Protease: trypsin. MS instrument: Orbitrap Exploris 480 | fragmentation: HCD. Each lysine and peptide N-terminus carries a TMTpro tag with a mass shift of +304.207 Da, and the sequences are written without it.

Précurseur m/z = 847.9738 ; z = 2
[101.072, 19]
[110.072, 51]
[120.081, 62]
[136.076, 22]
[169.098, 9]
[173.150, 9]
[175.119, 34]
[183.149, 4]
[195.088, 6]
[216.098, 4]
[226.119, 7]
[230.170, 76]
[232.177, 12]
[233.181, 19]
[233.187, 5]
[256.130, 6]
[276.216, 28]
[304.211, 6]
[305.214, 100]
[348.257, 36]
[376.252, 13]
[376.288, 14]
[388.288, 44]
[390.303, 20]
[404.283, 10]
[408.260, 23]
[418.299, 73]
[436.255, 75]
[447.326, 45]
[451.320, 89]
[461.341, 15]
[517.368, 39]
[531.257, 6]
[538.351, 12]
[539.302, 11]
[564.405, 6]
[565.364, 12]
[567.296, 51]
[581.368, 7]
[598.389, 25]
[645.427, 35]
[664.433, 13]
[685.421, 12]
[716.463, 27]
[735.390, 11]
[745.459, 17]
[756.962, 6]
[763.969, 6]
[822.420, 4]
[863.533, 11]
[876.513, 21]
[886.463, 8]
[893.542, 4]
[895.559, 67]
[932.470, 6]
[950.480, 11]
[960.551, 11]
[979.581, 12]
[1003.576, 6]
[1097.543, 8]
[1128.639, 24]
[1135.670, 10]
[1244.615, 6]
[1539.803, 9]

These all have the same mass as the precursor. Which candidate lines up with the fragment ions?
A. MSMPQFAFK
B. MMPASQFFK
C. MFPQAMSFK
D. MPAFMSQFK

Choose B, MMPASQFFK. Matched b and y ions: 5 for A, 12 for B, 6 for C and 5 for D.

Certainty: 90%
Interpreted peaks: 101.07 (Q immonium); 120.08 (F immonium); 256.13 (int(PAS)); 305.21 (cleaved tag); 408.26 (a1); 436.26 (b1); 451.32 (y1); 531.26 (int(PASQF)); 539.30 (a2); 567.30 (b2); 581.37 (y2-NH3); 598.39 (y2); 735.39 (b4); 745.46 (y3); 822.42 (b5); 932.47 (b6-H2O); 950.48 (b6); 960.55 (y5); 1097.54 (b7); 1128.64 (y7); 1244.62 (b8)